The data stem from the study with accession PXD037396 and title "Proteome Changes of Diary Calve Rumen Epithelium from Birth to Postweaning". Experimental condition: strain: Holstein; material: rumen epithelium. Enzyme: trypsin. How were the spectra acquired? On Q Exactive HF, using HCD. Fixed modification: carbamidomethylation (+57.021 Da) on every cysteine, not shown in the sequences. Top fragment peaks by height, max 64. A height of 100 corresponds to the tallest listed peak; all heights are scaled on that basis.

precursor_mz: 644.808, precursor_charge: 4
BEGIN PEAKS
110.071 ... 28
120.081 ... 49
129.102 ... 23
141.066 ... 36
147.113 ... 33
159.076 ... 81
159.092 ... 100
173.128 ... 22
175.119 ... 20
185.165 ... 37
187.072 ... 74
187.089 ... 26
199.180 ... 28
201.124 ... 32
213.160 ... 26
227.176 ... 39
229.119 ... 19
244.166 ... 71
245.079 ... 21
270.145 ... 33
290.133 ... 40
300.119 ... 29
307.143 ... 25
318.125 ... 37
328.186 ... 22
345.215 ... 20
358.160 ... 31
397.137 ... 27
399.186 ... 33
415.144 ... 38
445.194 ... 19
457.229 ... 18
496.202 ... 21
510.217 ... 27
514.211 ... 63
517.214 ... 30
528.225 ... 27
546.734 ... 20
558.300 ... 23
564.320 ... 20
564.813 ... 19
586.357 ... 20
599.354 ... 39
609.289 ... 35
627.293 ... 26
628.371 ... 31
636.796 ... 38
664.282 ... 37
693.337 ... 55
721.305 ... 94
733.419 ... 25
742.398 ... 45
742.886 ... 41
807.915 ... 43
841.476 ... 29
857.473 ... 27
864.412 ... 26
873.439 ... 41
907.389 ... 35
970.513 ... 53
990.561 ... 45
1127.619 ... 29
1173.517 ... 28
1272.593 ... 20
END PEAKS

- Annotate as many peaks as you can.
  {"Imm-W": 159.092, "b6": 721.305, "b2 2+": 159.076, "y12 2+": 693.337, "Imm-F": 120.081, "y13 2+": 742.886, "y11 2+": 636.796, "b5": 664.282, "b7": 907.389, "y1": 147.113, "int VEE": 358.160, "b4": 517.214, "Imm-H": 110.071, "y10": 1173.517, "y7": 864.412, "y2": 307.143, "y1-H2O": 129.102, "int IVD": 328.186, "b9 2+": 546.734, "y11": 1272.593, "b7-H2O 2+": 445.194}

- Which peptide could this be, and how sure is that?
  RCEAFGWNAVIVDGHSVEELCK (99%)

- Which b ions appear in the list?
  b2, b4, b5, b6, b7 and b9.

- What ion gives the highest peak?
  m/z 159.092: Imm-W, the immonium ion of tryptophan.

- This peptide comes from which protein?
  Transketolase (TKT, Q6B855), residues 205 to 226.

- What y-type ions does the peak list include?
  y1, y2, y7, y10, y11, y12 and y13.